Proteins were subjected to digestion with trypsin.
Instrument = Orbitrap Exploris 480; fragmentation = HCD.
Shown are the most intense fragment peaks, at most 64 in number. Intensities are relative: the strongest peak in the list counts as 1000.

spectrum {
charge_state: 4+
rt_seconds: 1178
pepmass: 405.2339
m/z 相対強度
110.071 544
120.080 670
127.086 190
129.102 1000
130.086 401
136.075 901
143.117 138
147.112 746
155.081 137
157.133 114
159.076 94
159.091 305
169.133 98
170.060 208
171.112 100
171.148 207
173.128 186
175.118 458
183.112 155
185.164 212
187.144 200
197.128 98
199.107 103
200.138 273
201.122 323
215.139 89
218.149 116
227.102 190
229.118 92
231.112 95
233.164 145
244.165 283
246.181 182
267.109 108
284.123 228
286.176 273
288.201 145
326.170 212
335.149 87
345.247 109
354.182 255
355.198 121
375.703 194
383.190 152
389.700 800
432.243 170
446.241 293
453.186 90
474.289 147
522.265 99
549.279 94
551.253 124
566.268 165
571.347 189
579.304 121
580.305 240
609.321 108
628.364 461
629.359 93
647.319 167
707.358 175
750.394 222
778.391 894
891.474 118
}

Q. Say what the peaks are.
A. 147.112: y1 +K; 246.181: y2 +V; 345.247: y3 +V; 173.128: y3^2+; 474.289: y4 +E; 571.347: y5 +P; 286.176: y5^2+; 628.364: y6 +G; 707.358: b7; 354.182: b7^2+; 778.391: b8 +A; 389.700: b8^2+; 891.474: b9 +L; 446.241: b9^2+; 129.102: y1-H2O; 130.086: y1-NH3; 750.394: a8; 284.123: int(GPE); 326.170: int(PEV); 383.190: int(VGPE); 110.071: imm. H

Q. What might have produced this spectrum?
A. THRPTGGALVGPEVVK
Probability correct: 0.99

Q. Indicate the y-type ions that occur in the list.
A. y1, y2, y3, y4, y5 and y6.

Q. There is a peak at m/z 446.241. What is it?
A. The ion b9^2+ gives the peak at m/z 446.241; it corresponds to the first 9 residues (THRPTGGAL), charge 2+.

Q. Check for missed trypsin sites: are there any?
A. Count: 0.

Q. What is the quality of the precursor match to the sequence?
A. By calculation the m/z is 405.2322, which means an error of +4.1 ppm.